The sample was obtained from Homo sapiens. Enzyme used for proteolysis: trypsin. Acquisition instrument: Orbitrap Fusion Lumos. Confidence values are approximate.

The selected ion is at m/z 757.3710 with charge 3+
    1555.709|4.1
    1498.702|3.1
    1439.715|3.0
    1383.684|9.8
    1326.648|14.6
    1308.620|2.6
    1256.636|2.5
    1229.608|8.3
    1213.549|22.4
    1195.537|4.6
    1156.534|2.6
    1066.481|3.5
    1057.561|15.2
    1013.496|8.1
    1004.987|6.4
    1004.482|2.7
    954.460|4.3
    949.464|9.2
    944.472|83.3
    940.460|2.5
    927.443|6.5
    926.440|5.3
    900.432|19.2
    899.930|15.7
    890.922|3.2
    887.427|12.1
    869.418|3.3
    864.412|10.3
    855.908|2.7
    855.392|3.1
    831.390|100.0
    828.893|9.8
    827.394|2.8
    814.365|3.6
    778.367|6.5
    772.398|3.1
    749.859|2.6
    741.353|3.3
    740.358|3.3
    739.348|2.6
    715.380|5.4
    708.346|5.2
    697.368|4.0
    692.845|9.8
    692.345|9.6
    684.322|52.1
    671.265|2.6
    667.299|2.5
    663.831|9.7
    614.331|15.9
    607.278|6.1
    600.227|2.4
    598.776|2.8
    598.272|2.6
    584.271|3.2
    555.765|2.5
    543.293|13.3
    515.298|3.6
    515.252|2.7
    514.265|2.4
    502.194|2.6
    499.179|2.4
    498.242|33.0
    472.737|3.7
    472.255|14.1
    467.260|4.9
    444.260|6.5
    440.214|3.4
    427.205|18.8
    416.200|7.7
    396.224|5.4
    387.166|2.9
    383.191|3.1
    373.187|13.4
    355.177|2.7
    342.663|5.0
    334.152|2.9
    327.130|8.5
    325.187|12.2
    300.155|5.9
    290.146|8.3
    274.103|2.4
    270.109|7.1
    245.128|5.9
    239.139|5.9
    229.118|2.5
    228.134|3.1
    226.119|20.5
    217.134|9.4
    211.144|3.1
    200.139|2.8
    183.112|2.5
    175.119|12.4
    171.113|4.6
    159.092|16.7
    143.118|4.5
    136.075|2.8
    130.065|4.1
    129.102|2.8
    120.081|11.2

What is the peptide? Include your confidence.
FPQVAATGDGPD(cam)IIFWAHDR (85%)

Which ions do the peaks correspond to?
mz,ion
120.081,imm(F)
143.118,int(VA-CO)
159.092,imm(W)
171.113,int(VA)
175.119,y1
200.139,int(QV-CO)
217.134,a2
226.119,int(PQ)
228.134,int(QV)
245.128,b2
270.109,int(PD(cam))
274.103,int(TGD)
290.146,y2
325.187,int(PQV)
327.130,int(GPD(cam))
334.152,y5-NH3(2+)
342.663,y5(2+)
355.177,b3-H2O
373.187,b3
383.191,int(PD(cam)I)
396.224,int(PQVA)
416.200,y6(2+)
427.205,y3
440.214,int(GPD(cam)I)
444.260,a4
467.260,int(PQVAA)
472.255,b4
472.737,y7(2+)
498.242,y4
515.298,a5
543.293,b5
614.331,b6
663.831,y10(2+)
667.299,y5-NH3
684.322,y5
692.345,y11(2+)
692.845,y11(2+) M+1
697.368,b7-H2O
708.346,y19(3+)
715.380,b7
749.859,y12(2+)
772.398,b8
778.367,y13(2+)
814.365,y6-NH3
828.893,y14(2+)
831.390,y6
864.412,y15(2+)
869.418,b9-H2O
887.427,b9
890.922,y16-H2O(2+)
899.930,y16(2+)
900.432,y16(2+) M+1
926.440,b10-H2O
927.443,y7-NH3
940.460,y17-H2O(2+)
944.472,y7
949.464,y17(2+)
1004.482,y18-H2O(2+)
1004.987,y18-NH3(2+)
1013.496,y18(2+)
1057.561,y8
1195.537,b12-H2O
1213.549,b12
1229.608,y9
1308.620,b13-H2O
1383.684,y11
1439.715,b14
1498.702,y12